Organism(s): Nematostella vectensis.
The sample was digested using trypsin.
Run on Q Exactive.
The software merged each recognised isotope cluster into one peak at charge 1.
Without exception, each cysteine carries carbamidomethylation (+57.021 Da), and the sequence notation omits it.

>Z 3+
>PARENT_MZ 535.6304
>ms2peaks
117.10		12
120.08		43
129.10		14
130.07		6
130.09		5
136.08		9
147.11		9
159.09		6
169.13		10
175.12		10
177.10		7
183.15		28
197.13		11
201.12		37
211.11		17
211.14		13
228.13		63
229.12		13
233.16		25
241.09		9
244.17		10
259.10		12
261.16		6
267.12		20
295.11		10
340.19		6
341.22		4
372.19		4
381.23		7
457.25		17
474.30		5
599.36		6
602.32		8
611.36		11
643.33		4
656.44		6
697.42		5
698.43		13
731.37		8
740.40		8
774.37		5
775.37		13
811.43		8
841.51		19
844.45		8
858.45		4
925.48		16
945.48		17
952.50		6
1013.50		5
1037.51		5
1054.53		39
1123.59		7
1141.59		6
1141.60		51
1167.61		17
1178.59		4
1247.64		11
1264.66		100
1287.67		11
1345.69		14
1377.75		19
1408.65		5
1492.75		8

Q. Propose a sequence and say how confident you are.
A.
  VQIPIENAEHSLVR (99%)

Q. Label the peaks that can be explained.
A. 1264.66 -> y11, 228.13 -> b2, 1054.53 -> y9, 1377.75 -> y12, 211.11 -> b2-NH3, 1167.61 -> y10, 925.48 -> y8, 1247.64 -> y11-NH3, 611.36 -> y5, 175.12 -> y1, 740.40 -> y6, 340.19 -> internal-PIE, 474.30 -> y4, 1037.51 -> y9-NH3, 341.22 -> b3